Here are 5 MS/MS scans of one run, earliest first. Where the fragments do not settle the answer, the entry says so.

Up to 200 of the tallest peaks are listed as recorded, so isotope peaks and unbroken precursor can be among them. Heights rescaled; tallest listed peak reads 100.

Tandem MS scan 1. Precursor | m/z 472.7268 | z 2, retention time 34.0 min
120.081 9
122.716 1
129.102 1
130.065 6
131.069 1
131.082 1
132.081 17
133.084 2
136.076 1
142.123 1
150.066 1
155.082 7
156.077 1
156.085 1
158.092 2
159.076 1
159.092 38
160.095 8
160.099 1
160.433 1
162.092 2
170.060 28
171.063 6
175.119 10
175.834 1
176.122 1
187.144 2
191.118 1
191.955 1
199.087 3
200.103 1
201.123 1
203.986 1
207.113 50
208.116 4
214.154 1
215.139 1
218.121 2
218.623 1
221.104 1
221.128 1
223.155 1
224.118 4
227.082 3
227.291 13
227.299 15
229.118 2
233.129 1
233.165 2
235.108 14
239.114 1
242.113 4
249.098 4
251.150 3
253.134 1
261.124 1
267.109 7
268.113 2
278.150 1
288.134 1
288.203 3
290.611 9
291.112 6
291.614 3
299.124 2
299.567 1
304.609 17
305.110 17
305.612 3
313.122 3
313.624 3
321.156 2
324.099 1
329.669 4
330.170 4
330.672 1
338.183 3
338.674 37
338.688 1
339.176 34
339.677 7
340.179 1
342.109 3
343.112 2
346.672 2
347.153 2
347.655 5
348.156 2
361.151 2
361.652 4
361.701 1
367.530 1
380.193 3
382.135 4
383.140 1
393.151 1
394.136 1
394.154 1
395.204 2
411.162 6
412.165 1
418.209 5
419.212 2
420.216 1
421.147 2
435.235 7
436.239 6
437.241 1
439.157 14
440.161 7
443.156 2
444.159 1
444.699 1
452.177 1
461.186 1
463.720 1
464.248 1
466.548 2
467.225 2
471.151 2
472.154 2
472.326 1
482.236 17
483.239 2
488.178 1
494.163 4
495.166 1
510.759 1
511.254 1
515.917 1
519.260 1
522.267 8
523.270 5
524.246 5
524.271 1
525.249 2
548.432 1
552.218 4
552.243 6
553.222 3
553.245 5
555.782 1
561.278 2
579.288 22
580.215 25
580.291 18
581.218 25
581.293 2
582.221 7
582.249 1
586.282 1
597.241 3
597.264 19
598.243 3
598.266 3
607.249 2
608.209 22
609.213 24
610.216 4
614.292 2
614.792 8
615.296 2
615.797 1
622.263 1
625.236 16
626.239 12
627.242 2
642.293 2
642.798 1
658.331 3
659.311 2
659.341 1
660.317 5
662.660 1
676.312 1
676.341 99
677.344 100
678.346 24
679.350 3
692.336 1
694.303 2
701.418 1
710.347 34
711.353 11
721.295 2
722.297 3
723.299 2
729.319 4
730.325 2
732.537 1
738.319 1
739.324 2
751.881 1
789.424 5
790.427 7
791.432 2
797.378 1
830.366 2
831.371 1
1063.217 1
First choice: SFLDSGYR
Confidence: 0.99
Runners-up: none
Bond coverage: 6 of 7
Organism: Homo sapiens
Precursor neutral mass: 943.439 Da
Fragment assignments: 120.081 imm(F) | 136.076 imm(Y) | 158.092 y1-NH3 | 175.119 y1 | 176.122 y1 iso1 | 207.113 a2 | 208.116 a2 iso1 | 235.108 b2 | 321.156 y2-NH3 | 338.183 y2 | 346.672 y6-H2O²⁺ | 395.204 y3 | 463.720 parent-H2O²⁺ | 482.236 y4 | 483.239 y4 iso1 | 597.264 y5 | 598.266 y5 iso1 | 692.336 y6-H2O | 710.347 y6 | 711.353 y6 iso1
Probably mixed in: WGDEHIPGSPYR/3 at m/z 471.89, with 435.235 y3 | 488.178 b4 | 522.267 y4 | 579.288 y5 | 625.236 b5 | 676.341 y6 | 738.319 b6 | 789.424 y7

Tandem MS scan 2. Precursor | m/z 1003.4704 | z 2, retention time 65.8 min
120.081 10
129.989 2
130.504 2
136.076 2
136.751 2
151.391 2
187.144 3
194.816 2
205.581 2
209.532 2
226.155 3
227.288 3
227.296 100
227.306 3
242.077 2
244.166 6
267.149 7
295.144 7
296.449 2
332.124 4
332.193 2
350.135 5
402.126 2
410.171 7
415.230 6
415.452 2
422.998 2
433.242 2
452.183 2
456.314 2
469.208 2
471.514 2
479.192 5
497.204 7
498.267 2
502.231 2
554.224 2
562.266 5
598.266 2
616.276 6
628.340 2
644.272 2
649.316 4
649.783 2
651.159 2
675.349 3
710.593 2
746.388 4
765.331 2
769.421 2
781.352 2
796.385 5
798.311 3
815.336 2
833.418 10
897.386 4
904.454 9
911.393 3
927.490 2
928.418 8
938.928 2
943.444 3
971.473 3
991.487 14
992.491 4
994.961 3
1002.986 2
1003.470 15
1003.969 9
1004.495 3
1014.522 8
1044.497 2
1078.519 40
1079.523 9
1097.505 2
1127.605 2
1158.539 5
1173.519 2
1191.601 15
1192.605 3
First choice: FFDSFGNLSSASAIM[+15.9949]GNPK
Confidence: 0.99
Runners-up: none
Bond coverage: 14 of 18
Precursor neutral mass: 2004.926 Da
Fragment assignments: 120.081 imm(F) | 226.155 y2-H2O | 244.166 y2 | 267.149 a2 | 295.144 b2 | 332.124 int(FDS-H2O) | 350.135 int(FDS) | 410.171 b3 | 415.230 y4 | 469.208 a4 | 479.192 b4-H2O | 497.204 b4 | 498.267 y5-CH4SO | 562.266 y5 | 616.276 a5 | 644.272 b5 | 675.349 y6 | 746.388 y7 | 769.421 y8-CH4SO | 798.311 b7-NH3 | 815.336 b7 | 833.418 y8 | 904.454 y9 | 911.393 b8-NH3 | 927.490 y10-CH4SO | 928.418 b8 | 971.473 parent-CH4SO²⁺ | 991.487 y10 | 992.491 y10 iso1 | 994.961 parent-NH3²⁺ | 1003.470 parent²⁺ | 1003.969 parent²⁺ iso1 | 1014.522 y11-CH4SO | 1078.519 y11 | 1079.523 y11 iso1 | 1127.605 y12-CH4SO | 1173.519 b11 | 1191.601 y12 | 1192.605 y12 iso1

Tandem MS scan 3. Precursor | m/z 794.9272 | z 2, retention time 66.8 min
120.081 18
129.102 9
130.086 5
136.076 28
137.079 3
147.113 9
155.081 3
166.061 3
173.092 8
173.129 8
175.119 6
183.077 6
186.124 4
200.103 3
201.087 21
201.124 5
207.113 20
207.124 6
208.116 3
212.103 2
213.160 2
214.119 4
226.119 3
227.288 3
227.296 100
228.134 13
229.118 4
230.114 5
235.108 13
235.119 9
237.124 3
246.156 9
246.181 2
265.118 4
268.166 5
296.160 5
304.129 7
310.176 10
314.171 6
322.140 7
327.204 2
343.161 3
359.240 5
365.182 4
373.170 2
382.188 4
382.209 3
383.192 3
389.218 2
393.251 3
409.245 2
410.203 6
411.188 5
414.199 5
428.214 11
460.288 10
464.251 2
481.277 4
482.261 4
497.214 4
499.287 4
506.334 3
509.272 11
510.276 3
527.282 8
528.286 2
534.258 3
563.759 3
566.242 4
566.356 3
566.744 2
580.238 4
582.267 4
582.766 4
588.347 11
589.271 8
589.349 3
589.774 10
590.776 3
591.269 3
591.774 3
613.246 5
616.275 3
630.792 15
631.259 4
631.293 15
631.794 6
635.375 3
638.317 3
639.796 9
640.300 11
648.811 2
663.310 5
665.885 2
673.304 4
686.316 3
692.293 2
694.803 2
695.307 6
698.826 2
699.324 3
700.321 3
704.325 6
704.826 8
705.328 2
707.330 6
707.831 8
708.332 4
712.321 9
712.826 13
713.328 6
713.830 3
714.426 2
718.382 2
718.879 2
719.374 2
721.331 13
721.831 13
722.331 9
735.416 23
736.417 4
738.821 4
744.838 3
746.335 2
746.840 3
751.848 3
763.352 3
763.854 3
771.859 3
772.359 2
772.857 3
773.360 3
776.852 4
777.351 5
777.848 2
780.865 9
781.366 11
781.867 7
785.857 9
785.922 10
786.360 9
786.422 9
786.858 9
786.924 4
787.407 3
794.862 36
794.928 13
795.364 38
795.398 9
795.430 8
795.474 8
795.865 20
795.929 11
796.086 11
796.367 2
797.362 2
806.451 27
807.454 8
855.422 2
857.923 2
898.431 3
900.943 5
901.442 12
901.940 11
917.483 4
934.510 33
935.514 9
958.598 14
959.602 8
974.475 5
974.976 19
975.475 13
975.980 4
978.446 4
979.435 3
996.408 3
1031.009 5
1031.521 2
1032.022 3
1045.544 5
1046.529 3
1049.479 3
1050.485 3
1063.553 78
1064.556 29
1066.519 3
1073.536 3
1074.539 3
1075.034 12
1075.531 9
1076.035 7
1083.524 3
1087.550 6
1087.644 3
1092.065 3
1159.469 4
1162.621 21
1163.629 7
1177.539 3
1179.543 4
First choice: EEDKEPLIELFVK
Confidence: 0.60
Runners-up: none
Precursor neutral mass: 1587.840 Da
Fragment assignments: 120.081 imm(F) | 129.102 y1-H2O | 130.086 y1-NH3 | 147.113 y1 | 246.181 y2 | 393.251 y3 | 506.334 y4 | 613.246 b5-H2O | 631.259 b5 | 635.375 y5 | 665.885 y11²⁺ | 785.922 parent-H2O²⁺ | 786.422 parent-H2O²⁺ iso1 | 786.924 parent-H2O²⁺ iso2 | 794.928 parent²⁺ | 795.430 parent²⁺ iso1 | 795.929 parent²⁺ iso2 | 958.598 y8 | 959.602 y8 iso1 | 1083.524 b9 | 1087.644 y9

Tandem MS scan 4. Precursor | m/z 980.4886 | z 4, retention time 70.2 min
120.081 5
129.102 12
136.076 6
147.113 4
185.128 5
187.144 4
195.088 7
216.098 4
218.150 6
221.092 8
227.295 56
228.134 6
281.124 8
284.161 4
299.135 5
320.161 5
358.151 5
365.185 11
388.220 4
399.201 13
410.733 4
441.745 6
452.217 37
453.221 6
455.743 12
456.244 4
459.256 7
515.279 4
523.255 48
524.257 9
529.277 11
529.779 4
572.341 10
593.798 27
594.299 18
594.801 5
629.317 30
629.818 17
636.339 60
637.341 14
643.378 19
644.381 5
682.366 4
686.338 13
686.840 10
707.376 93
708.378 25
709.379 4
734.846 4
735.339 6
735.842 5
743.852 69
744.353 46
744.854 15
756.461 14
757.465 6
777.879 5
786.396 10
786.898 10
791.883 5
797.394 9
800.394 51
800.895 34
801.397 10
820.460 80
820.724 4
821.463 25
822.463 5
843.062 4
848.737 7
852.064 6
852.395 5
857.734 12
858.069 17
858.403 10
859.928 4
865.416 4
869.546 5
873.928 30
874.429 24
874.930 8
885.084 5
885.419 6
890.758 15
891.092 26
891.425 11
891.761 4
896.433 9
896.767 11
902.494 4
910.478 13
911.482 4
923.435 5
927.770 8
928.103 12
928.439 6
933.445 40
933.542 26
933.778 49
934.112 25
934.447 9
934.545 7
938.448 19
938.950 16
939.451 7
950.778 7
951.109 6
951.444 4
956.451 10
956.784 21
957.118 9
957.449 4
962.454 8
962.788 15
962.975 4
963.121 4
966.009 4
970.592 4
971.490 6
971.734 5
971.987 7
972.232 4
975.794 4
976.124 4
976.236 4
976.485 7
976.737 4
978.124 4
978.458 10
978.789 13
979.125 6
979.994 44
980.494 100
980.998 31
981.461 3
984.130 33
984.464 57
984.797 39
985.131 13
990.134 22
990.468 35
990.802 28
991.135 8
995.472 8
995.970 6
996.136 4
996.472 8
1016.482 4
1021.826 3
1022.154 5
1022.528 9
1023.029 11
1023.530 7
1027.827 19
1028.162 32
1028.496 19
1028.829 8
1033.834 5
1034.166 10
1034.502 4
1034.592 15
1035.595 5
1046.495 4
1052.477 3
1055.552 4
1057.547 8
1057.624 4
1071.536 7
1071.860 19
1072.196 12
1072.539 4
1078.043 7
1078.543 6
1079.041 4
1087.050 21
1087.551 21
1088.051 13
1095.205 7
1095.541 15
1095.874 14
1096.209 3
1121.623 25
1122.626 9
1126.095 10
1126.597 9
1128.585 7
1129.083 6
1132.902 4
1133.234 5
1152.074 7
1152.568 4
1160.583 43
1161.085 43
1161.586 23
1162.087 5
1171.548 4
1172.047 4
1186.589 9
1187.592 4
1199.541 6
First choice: YGVKPHDIFEANDLFENTNHTQVQSTLLALASM[+15.9949]AK
Confidence: 0.99
Runners-up: none
Bond coverage: 28 of 34
Organism: Homo sapiens
Precursor neutral mass: 3917.925 Da
Fragment assignments: 120.081 imm(F) | 129.102 y1-H2O | 136.076 imm(Y) | 147.113 y1 | 185.128 int(LA) | 216.098 int(NT) | 218.150 y2 | 221.092 b2 | 228.134 int(QV) | 320.161 b3 | 365.185 y3 | 388.220 y4-CH4SO | 399.201 b7²⁺ | 410.733 y8²⁺ | 452.217 y4 | 453.221 y4 iso1 | 455.743 b8²⁺ | 456.244 b8²⁺ iso1 | 459.256 y5-CH4SO | 523.255 y5 | 524.257 y5 iso1 | 529.277 b9²⁺ | 529.779 b9²⁺ iso1 | 572.341 y6-CH4SO | 593.798 b10²⁺ | 594.299 b10²⁺ iso1 | 594.801 b10²⁺ iso2 | 629.317 b11²⁺ | 629.818 b11²⁺ iso1 | 636.339 y6 | 637.341 y6 iso1 | 643.378 y7-CH4SO | 644.381 y7-CH4SO iso1 | 682.366 b6 | 686.338 b12²⁺ | 686.840 b12²⁺ iso1 | 707.376 y7 | 708.378 y7 iso1 | 709.379 y7 iso2 | 734.846 b13-H2O²⁺ | 735.339 b13-NH3²⁺ | 735.842 b13-NH3²⁺ iso1 | 743.852 b13²⁺ | 744.353 b13²⁺ iso1 | 744.854 b13²⁺ iso2 | 756.461 y8-CH4SO | 757.465 y8-CH4SO iso1 | 791.883 b14-NH3²⁺ | 797.394 b7 | 800.394 b14²⁺ | 800.895 b14²⁺ iso1 | 801.397 b14²⁺ iso2 | 820.460 y8 | 821.463 y8 iso1 | 822.463 y8 iso2 | 857.734 b22³⁺ | 858.069 b22³⁺ iso1 | 858.403 b22³⁺ iso2 | 865.416 b15-NH3²⁺ | 869.546 y9-CH4SO | 873.928 b15²⁺ | 874.429 b15²⁺ iso1 | 874.930 b15²⁺ iso2 | 890.758 b23³⁺ | 891.092 b23³⁺ iso1 | 891.425 b23³⁺ iso2 | 891.761 b23³⁺ iso3 | 910.478 b8 | 911.482 b8 iso1 | 933.445 b24³⁺ | 933.542 y9 | 933.778 b24³⁺ iso1 | 934.112 b24³⁺ iso2 | 934.447 b24³⁺ iso3 | 938.448 b16²⁺ | 938.950 b16²⁺ iso1 | 939.451 b16²⁺ iso2 | 962.454 b25³⁺ | 962.788 b25³⁺ iso1 | 963.121 b25³⁺ iso2 | 970.592 y10-CH4SO | 976.236 parent-NH3⁴⁺ | 976.485 parent-NH3⁴⁺ iso1 | 976.737 parent-NH3⁴⁺ iso2 | 980.494 parent⁴⁺ | 995.472 b17²⁺ | 995.970 b17²⁺ iso1 | 996.136 b26³⁺ | 996.472 b26³⁺ iso1 | 1022.528 y19²⁺ | 1023.029 y19²⁺ iso1 | 1023.530 y19²⁺ iso2 | 1033.834 b27³⁺ | 1034.166 b27³⁺ iso1 | 1034.502 b27³⁺ iso2 | 1034.592 y10 | 1035.595 y10 iso1 | 1057.547 b9 | 1057.624 y11-CH4SO | 1071.536 b28³⁺ | 1078.043 y20-H2O²⁺ | 1078.543 y20-H2O²⁺ iso1 | 1079.041 y20-H2O²⁺ iso2 | 1087.050 y20²⁺ | 1087.551 y20²⁺ iso1 | 1088.051 y20²⁺ iso2 | 1095.205 b29³⁺ | 1095.541 b29³⁺ iso1 | 1095.874 b29³⁺ iso2 | 1096.209 b29³⁺ iso3 | 1121.623 y11 | 1122.626 y11 iso1 | 1128.585 y21-CH4SO²⁺ | 1129.083 y21-CH4SO²⁺ iso1 | 1132.902 b30³⁺ | 1133.234 b30³⁺ iso1 | 1152.074 y21-NH3²⁺ | 1152.568 y21-NH3²⁺ iso1 | 1160.583 y21²⁺ | 1161.085 y21²⁺ iso1 | 1161.586 y21²⁺ iso2 | 1162.087 y21²⁺ iso3 | 1171.548 b20²⁺ | 1172.047 b20²⁺ iso1 | 1186.589 b10 | 1187.592 b10 iso1

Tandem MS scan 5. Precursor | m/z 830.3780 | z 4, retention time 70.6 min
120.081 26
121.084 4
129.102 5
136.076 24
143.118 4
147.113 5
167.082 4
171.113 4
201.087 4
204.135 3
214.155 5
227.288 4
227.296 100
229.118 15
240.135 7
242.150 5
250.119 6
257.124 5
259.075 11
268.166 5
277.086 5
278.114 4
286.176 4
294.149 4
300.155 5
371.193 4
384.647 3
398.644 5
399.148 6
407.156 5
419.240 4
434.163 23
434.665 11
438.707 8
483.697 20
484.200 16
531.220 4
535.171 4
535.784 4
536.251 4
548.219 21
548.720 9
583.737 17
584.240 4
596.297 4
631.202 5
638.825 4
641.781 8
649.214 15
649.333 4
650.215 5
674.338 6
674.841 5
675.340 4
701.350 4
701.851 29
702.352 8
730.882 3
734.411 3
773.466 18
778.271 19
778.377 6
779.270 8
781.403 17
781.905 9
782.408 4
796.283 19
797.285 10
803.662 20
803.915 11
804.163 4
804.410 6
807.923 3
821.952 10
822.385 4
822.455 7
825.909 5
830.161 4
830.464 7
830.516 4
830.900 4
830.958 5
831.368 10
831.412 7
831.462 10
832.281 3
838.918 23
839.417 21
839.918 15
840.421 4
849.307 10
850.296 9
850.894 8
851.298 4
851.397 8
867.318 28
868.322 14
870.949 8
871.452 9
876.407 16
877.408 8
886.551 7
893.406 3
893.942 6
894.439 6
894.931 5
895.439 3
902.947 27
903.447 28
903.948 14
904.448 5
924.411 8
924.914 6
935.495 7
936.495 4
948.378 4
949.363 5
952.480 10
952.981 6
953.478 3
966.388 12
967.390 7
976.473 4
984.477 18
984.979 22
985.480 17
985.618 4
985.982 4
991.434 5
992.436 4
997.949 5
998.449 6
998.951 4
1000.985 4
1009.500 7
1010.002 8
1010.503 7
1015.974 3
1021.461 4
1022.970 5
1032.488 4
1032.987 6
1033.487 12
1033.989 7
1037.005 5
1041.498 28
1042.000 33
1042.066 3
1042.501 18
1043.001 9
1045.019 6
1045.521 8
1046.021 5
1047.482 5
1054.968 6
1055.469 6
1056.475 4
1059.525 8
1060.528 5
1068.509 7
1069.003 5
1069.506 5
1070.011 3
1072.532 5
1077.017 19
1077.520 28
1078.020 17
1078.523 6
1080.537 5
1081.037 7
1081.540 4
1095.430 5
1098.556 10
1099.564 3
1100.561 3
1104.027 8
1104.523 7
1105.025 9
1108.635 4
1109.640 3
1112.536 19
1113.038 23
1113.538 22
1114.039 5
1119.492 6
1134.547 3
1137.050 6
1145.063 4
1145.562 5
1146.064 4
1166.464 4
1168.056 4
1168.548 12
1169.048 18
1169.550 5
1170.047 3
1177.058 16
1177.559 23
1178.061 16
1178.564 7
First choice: EM[+15.9949]EENFAVEAANYQDTIGRLQDEIQNM[+15.9949]K
Confidence: 0.99
Runners-up: none
Bond coverage: 23 of 27
Organism: Homo sapiens
Precursor neutral mass: 3317.483 Da
Fragment assignments: 120.081 imm(F) | 121.084 imm(F) iso1 | 129.102 y1-H2O | 136.076 imm(Y) | 143.118 int(AV-CO) | 147.113 y1 | 171.113 int(AV) | 201.087 int(EA) | 214.155 int(LQ-CO) | 229.118 int(VE) | 242.150 int(LQ) | 250.119 int(NY-CO) | 257.124 int(AAN) | 259.075 b2-H2O | 277.086 b2 | 278.114 int(NY) | 294.149 y2 | 300.155 int(AVE) | 371.193 int(EIQ) | 407.156 int(YQD) | 535.171 b4 | 536.251 y4 | 631.202 b5-H2O | 649.214 b5 | 649.333 y5 | 650.215 b5 iso1 | 674.338 y11²⁺ | 674.841 y11²⁺ iso1 | 675.340 y11²⁺ iso2 | 730.882 y12²⁺ | 778.271 b6-H2O | 778.377 y6 | 779.270 b6-H2O iso1 | 781.403 y13²⁺ | 781.905 y13²⁺ iso1 | 782.408 y13²⁺ iso2 | 796.283 b6 | 797.285 b6 iso1 | 838.918 y14²⁺ | 839.417 y14²⁺ iso1 | 839.918 y14²⁺ iso2 | 840.421 y14²⁺ iso3 | 849.307 b7-H2O | 850.296 b7-NH3 | 851.298 b7-NH3 iso1 | 867.318 b7 | 868.322 b7 iso1 | 870.949 y15-CH4SO²⁺ | 871.452 y15-CH4SO²⁺ iso1 | 893.406 y7 | 893.942 y15-H2O²⁺ | 894.439 y15-H2O²⁺ iso1 | 902.947 y15²⁺ | 903.447 y15²⁺ iso1 | 903.948 y15²⁺ iso2 | 904.448 y15²⁺ iso3 | 948.378 b8-H2O | 949.363 b8-NH3 | 952.480 y16-CH4SO²⁺ | 952.981 y16-CH4SO²⁺ iso1 | 953.478 y16-CH4SO²⁺ iso2 | 966.388 b8 | 967.390 b8 iso1 | 984.477 y16²⁺ | 984.979 y16²⁺ iso1 | 985.480 y16²⁺ iso2 | 985.982 y16²⁺ iso3 | 1009.500 y17-CH4SO²⁺ | 1010.002 y17-CH4SO²⁺ iso1 | 1010.503 y17-CH4SO²⁺ iso2 | 1021.461 y8 | 1032.488 y17-H2O²⁺ | 1032.987 y17-NH3²⁺ | 1033.487 y17-NH3²⁺ iso1 | 1033.989 y17-NH3²⁺ iso2 | 1041.498 y17²⁺ | 1042.000 y17²⁺ iso1 | 1042.501 y17²⁺ iso2 | 1043.001 y17²⁺ iso3 | 1045.019 y18-CH4SO²⁺ | 1045.521 y18-CH4SO²⁺ iso1 | 1046.021 y18-CH4SO²⁺ iso2 | 1068.509 y18-NH3²⁺ | 1069.003 y18-NH3²⁺ iso1 | 1069.506 y18-NH3²⁺ iso2 | 1070.011 y18-NH3²⁺ iso3 | 1077.017 y18²⁺ | 1077.520 y18²⁺ iso1 | 1078.020 y18²⁺ iso2 | 1078.523 y18²⁺ iso3 | 1080.537 y19-CH4SO²⁺ | 1081.037 y19-CH4SO²⁺ iso1 | 1081.540 y19-CH4SO²⁺ iso2 | 1095.430 b9 | 1104.027 y19-NH3²⁺ | 1104.523 y19-NH3²⁺ iso1 | 1105.025 y19-NH3²⁺ iso2 | 1112.536 y19²⁺ | 1113.038 y19²⁺ iso1 | 1113.538 y19²⁺ iso2 | 1114.039 y19²⁺ iso3 | 1134.547 y9 | 1145.063 y20-CH4SO²⁺ | 1145.562 y20-CH4SO²⁺ iso1 | 1146.064 y20-CH4SO²⁺ iso2 | 1166.464 b10 | 1168.056 y20-H2O²⁺ | 1168.548 y20-NH3²⁺ | 1169.048 y20-NH3²⁺ iso1 | 1169.550 y20-NH3²⁺ iso2 | 1170.047 y20-NH3²⁺ iso3 | 1177.058 y20²⁺ | 1177.559 y20²⁺ iso1 | 1178.061 y20²⁺ iso2 | 1178.564 y20²⁺ iso3

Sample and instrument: The sample was prepared from Homo sapiens. The proteins underwent trypsin digestion. Tandem mass spectra were obtained on Orbitrap Exploris 480 by means of HCD fragmentation.